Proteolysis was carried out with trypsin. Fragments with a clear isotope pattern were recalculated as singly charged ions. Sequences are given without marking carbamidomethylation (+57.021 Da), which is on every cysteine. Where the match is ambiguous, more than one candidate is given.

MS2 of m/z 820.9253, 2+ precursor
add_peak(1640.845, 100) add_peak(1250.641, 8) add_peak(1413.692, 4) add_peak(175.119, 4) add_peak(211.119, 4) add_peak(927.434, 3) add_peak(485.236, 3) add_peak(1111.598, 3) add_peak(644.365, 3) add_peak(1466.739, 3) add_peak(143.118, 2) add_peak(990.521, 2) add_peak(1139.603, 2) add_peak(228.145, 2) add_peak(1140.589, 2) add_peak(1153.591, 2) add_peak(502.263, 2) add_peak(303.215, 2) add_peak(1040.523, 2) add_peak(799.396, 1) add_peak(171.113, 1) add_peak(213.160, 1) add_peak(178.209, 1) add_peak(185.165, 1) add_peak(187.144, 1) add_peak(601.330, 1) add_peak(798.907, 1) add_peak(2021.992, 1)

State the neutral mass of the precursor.
The neutral mass is 1639.836 Da, from (m/z − 1.00728) × 2.

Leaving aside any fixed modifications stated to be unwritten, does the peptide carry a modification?
The answer is no.

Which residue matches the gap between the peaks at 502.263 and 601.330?
The gap amounts to 99.067; the matching residue is valine (V) at residue mass 99.068.

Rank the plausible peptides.
1. ARYPYFEIVPTER 0.99

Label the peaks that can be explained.
| m/z | ion |
|---|---|
| 175.119 | y(1)+ +R |
| 502.263 | y(4)+ +PTE |
| 601.330 | y(5)+ +V |
| 990.521 | y(8)+ +FEI |
| 1153.591 | y(9)+ +Y |
| 1250.641 | y(10)+ +P |
| 1413.692 | y(11)+ +Y |
| 228.145 | b(2)+ +AR |
| 927.434 | b(7)+ |
| 1040.523 | b(8)+ +I |
| 1139.603 | b(9)+ +V |
| 1466.739 | b(12)+ +PTE |
| 485.236 | y(4)-NH3+ |
| 211.119 | b(2)-NH3+ |
| 1111.598 | a(9)+ |
| 1640.845 | precursor+ |

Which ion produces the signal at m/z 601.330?
The annotation at m/z 601.330 is y(5)+, which stands for the last 5 residues (VPTER), charge 1+.

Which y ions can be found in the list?
y1, y4, y5, y8, y9, y10 and y11.